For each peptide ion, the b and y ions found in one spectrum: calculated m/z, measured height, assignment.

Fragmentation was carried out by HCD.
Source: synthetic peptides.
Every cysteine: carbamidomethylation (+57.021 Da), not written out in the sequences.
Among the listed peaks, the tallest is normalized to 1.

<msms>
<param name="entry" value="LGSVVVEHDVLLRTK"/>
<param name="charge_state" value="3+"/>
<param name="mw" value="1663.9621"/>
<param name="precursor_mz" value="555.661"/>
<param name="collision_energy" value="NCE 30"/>
<x>1209.695 1110.627 981.584 844.525 776.446 747.936 729.498 704.420 684.393 654.885 630.430 605.351 555.817 517.346 491.296 404.262 357.213 258.145 248.160 171.113 147.113</x>
<h>0.050 0.090 0.110 0.130 1.000 0.490 0.110 0.190 0.030 0.740 0.100 0.330 0.180 0.070 0.150 0.040 0.030 0.100 0.020 0.240 0.030</h>
<ann>"y10" "y9" "y8" "y7" "y14 2+" "y13 2+" "y6" "y12 2+" "b7" "y11 2+" "y5" "y10 2+" "y9 2+" "y4" "y8 2+" "y3" "b4" "b3" "y2" "b2" "y1"</ann>
</msms>

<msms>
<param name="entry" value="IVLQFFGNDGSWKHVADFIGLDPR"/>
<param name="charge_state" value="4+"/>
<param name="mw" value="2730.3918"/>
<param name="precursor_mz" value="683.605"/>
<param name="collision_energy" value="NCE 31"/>
<x>1239.648 1139.556 1102.589 1066.021 1003.521 992.487 932.484 849.442 817.457 760.039 684.375 670.388 620.328 557.304 454.302 387.199 326.244 272.172 213.160 175.119</x>
<h>0.010 0.030 0.010 0.030 0.040 0.040 0.030 0.020 0.020 0.010 0.120 0.030 0.010 0.140 0.010 0.010 0.030 1.000 0.220 0.050</h>
<ann>"y11" "y20 2+" "y10" "y19 2+" "y9" "y18 2+" "y8" "y15 2+" "y7" "y20 3+" "y12 2+" "y6" "y11 2+" "y5" "b4" "y3" "b3" "y2" "b2" "y1"</ann>
</msms>

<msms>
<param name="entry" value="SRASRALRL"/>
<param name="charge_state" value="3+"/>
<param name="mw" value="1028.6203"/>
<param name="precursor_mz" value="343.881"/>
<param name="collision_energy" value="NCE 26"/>
<x>472.324 449.770 402.210 401.287 393.751 371.720 358.232 315.178 314.716 288.203 279.659 244.140 236.666 132.102</x>
<h>0.400 0.030 0.130 0.270 1.000 0.160 0.140 0.130 0.020 0.120 0.300 0.080 0.030 0.050</h>
<ann>"y4" "b8 2+" "b4" "y3" "y7 2+" "b7 2+" "y6 2+" "b3" "y5 2+" "y2" "b5 2+" "b2" "y4 2+" "y1"</ann>
</msms>

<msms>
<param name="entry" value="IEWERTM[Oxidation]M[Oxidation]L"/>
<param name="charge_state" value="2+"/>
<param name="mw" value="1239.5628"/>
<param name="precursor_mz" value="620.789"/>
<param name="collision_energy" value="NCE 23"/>
<x>1127.486 1109.475 998.443 962.440 815.405 812.364 714.357 683.321 564.247 558.256 555.241 527.220 499.725 481.724 429.213 426.173 279.137 243.134</x>
<h>0.180 0.040 1.000 0.160 0.060 0.220 0.070 0.120 0.090 0.030 0.270 0.050 0.400 0.040 0.050 0.040 0.150 0.560</h>
<ann>"y8" "b8" "y7" "b7" "b6" "y6" "b5" "y5" "y8 2+" "b4" "b8 2+" "y4" "y7 2+" "b7 2+" "b3" "y3" "y2" "b2"</ann>
</msms>

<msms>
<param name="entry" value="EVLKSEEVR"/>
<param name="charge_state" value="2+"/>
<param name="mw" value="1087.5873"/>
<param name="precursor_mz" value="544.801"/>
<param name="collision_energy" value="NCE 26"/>
<x>914.483 860.484 815.415 747.400 686.372 619.305 557.329 532.273 480.280 470.297 430.745 403.230 374.203 342.202 274.187 229.118 175.119</x>
<h>0.020 0.460 0.220 0.570 0.050 1.000 0.030 0.130 0.160 0.020 0.510 0.070 0.180 0.110 0.490 0.340 0.090</h>
<ann>"b8" "y7" "b7" "y6" "b6" "y5" "b5" "y4" "y8 2+" "b4" "y7 2+" "y3" "y6 2+" "b3" "y2" "b2" "y1"</ann>
</msms>